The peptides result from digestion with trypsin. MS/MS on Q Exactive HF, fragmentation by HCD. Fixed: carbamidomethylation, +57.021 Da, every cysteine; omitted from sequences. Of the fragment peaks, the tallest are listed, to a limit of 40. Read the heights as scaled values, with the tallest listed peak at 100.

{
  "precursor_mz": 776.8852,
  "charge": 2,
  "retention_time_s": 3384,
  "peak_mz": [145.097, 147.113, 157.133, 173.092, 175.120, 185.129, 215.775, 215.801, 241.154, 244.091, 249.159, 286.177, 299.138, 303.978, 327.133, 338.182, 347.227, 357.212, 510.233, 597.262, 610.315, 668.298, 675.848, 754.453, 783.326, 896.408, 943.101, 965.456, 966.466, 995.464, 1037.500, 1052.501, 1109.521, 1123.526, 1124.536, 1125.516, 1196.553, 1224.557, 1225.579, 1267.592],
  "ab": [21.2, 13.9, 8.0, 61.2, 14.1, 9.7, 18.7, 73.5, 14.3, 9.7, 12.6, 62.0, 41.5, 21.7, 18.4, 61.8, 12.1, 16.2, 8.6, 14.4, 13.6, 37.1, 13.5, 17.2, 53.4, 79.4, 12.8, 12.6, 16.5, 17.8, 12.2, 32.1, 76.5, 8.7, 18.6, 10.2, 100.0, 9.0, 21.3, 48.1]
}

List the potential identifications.
* TALASGGVLDASGDYR, probability 0.99

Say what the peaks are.
y1 at 175.120; y2 at 338.182; y4 at 510.233; y5 at 597.262; y6 at 668.298; y7 at 783.326; y8 at 896.408; y10 at 1052.501; y11 at 1109.521; y12 at 1196.553; y13 at 1267.592; b2 at 173.092; b3 at 286.177; b4 at 357.212; a2 at 145.097; AL-CO internal at 157.133; AL internal at 185.129

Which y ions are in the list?
y1, y2, y4, y5, y6, y7, y8, y10, y11, y12 and y13.

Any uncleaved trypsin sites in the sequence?
There are none.

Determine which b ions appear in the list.
b2, b3 and b4.